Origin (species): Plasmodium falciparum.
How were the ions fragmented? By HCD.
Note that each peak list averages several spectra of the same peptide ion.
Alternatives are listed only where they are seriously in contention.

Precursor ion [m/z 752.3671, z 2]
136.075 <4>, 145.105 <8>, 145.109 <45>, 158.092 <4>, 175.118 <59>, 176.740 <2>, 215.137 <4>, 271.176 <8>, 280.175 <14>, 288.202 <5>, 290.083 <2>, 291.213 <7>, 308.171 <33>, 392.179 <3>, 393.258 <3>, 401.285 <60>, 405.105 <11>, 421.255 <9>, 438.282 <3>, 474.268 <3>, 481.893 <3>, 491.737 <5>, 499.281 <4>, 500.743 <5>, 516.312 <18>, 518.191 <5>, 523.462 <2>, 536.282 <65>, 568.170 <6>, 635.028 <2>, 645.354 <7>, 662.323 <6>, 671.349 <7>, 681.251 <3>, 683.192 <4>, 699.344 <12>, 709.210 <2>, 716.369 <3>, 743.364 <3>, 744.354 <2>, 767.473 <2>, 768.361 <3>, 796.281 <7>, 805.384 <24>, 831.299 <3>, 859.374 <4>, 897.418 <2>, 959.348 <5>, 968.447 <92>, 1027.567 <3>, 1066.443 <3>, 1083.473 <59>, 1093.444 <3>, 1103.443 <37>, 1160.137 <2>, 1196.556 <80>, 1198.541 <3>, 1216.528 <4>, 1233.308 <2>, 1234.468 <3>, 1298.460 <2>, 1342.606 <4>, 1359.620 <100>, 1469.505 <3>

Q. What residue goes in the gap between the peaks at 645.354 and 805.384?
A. Here the gap is 160.030, a match for cysteine (C) with carbamidomethylation with its residue mass of 160.031.

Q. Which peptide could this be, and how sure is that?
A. [iTRAQ4plex]-YLDYC[Carbamidomethyl]EDIIR, probability 0.99

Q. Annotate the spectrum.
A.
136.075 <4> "Imm-Y", 145.105 <8> "?", 145.109 <45> "intact tag", 158.092 <4> "y1-NH3", 175.118 <59> "y1", 176.740 <2> "?", 215.137 <4> "?", 271.176 <8> "y2-NH3", 280.175 <14> "a1", 288.202 <5> "y2", 290.083 <2> "C[Carbamidomethyl]E internal", 291.213 <7> "?", 308.171 <33> "b1", 392.179 <3> "LDY internal", 393.258 <3> "a2", 401.285 <60> "y3", 405.105 <11> "C[Carbamidomethyl]ED internal", 421.255 <9> "b2", 438.282 <3> "?", 474.268 <3> "?", 481.893 <3> "?", 491.737 <5> "?", 499.281 <4> "y4-NH3", 500.743 <5> "?", 516.312 <18> "y4", 518.191 <5> "C[Carbamidomethyl]EDI internal", 523.462 <2> "?", 536.282 <65> "b3", 568.170 <6> "DYC[Carbamidomethyl]E internal", 635.028 <2> "?", 645.354 <7> "y5", 662.323 <6> "?", 671.349 <7> "a4", 681.251 <3> "?", 683.192 <4> "?", 699.344 <12> "b4", 709.210 <2> "?", 716.369 <3> "?", 743.364 <3> "prec-H2O++", 744.354 <2> "?", 767.473 <2> "?", 768.361 <3> "?", 796.281 <7> "?", 805.384 <24> "y6", 831.299 <3> "?", 859.374 <4> "b5", 897.418 <2> "?", 959.348 <5> "?", 968.447 <92> "y7", 1027.567 <3> "?", 1066.443 <3> "y8-NH3", 1083.473 <59> "y8", 1093.444 <3> "?", 1103.443 <37> "b7", 1160.137 <2> "?", 1196.556 <80> "y9", 1198.541 <3> "?", 1216.528 <4> "b8", 1233.308 <2> "?", 1234.468 <3> "?", 1298.460 <2> "?", 1342.606 <4> "?", 1359.620 <100> "?", 1469.505 <3> "?"